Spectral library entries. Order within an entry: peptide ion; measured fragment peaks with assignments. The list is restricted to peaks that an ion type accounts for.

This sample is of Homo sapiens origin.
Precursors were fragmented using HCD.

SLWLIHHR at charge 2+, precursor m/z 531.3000
110.071|23(imm H) 159.092|100(imm W)
173.128|69(a2+) 175.119|38(y1+)
201.123|9(b2+) 272.175|12(internal-LW-CO)
300.170|9(internal-LW) 312.177|30(y2+)
338.204|6(y5++) 387.202|35(b3+)
422.731|10(y6-NH3++) 431.245|25(y6++)
449.236|59(y3+) 487.784|5(y7++)
500.285|9(b4+) 522.297|6(precursor-H2O++)
562.320|64(y4+) 675.404|83(y5+)
861.483|57(y6+)
How sure: good

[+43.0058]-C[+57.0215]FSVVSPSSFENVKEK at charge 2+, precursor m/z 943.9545
120.081|7(imm F) 129.102|9(y1-H2O+)
133.043|9(imm C(cam)) 147.113|5(y1+)
176.049|17(a1+) 187.108|5(internal-SV)
204.044|66(b1+) 258.145|4(y2-H2O+)
276.156|6(y2+) 286.176|4(internal-SVV)
351.112|36(b2+) 404.249|9(y3+)
410.150|7(a3+) 420.134|100(b3-H2O+)
438.144|27(b3+) 503.318|7(y4+)
519.202|47(b4-H2O+) 537.213|9(b4+)
548.234|7(internal-PSSFE) 582.800|4(y10++)
583.300|4(y10++ iso1) 617.362|10(y5+)
626.318|5(y11++) 662.278|5(internal-PSSFEN)
746.403|4(y6+) 893.476|4(y7+)
980.504|6(y8+) 1067.541|6(y9+)
1146.580|5(y10-H2O+) 1164.591|43(y10+)
1233.616|5(y11-H2O+) 1251.623|39(y11+)
1332.687|4(y12-H2O+) 1350.691|29(y12+)
1449.760|8(y13+) 1536.790|6(y14+)
How sure: firm

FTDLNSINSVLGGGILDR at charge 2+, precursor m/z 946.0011
175.119|23(y1+) 201.123|9(internal-SI)
221.128|8(a2+) 231.112|5(b2-H2O+)
249.123|9(b2+) 290.146|11(y2+)
346.140|18(b3-H2O+) 364.150|34(b3+)
403.231|8(y3+) 591.279|8(b5+)
630.353|16(y6+) 687.378|62(y7+)
800.463|57(y8+) 899.538|19(y9+)
986.562|34(y10+) 1083.579|13(y11-NH3+)
1100.605|100(y11+) 1213.688|36(y12+)
1300.721|45(y13+) 1414.768|36(y14+)
How sure: firm

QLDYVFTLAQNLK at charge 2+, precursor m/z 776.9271
120.081|24(imm F) 129.102|8(y1-H2O+)
136.076|66(imm Y) 147.113|12(y1+)
214.155|47(a2+) 224.139|10(b2-H2O+)
225.123|15(b2-NH3+) 242.150|17(b2+)
251.102|9(internal-DY-CO) 260.197|8(y2+)
279.097|7(internal-DY) 339.166|21(b3-H2O+)
340.149|20(b3-NH3+) 357.176|22(b3+)
374.239|15(y3+) 378.166|7(internal-DYV)
392.180|8(internal-LDY) 427.226|6(internal-LAQN)
484.289|5(y4-H2O+) 485.273|7(y4-NH3+)
492.242|7(a4+) 502.229|13(b4-H2O+)
502.299|17(y4+) 503.214|22(b4-NH3+)
520.239|8(b4+) 573.336|35(y5+)
601.301|12(b5-H2O+) 602.281|11(b5-NH3+)
686.421|24(y6+) 767.917|29(precursor-H2O++)
787.467|44(y7+) 916.520|6(y8-H2O+)
917.513|8(y8-NH3+) 934.535|100(y8+)
1033.603|32(y9+) 1196.666|18(y10+)
1311.695|34(y11+)
How sure: good